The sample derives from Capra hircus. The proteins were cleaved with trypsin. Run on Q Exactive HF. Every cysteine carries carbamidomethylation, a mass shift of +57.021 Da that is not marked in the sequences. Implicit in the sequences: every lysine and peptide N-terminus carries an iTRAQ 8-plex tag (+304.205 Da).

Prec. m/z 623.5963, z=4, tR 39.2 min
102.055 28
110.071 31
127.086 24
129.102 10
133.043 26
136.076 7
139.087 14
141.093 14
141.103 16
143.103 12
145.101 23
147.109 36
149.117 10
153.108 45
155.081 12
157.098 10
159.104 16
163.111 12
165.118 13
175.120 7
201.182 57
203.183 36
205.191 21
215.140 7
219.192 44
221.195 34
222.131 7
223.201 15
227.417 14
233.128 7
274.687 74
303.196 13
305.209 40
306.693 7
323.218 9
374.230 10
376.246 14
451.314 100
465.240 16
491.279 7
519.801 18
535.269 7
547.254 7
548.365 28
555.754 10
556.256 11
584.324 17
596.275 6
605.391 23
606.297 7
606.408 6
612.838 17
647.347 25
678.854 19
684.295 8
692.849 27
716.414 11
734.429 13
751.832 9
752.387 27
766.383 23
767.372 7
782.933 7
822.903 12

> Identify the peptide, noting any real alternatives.
ADDKEGCFLLEGPK
Match confidence: almost certain, 99%

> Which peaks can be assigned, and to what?
y1 (451.314) | y2^2 (274.687) | tag ion (305.209) | E immonium (102.055) | y2 (548.365) | b7^2 (692.849) | C(cam) immonium (133.043) | b8^2 (766.383) | y3 (605.391) | b4^2 (519.801) | b5^2 (584.324) | b6^2 (612.838) | b1 (376.246) | y4 (734.429) | y3^2 (303.196) | y4-H2O (716.414) | b3 (606.297) | b2 (491.279)

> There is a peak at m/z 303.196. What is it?
Identity of m/z 303.196: y3^2 - the last 3 residues (GPK), charge 2+.

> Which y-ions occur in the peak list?
y1, y2, y3 and y4.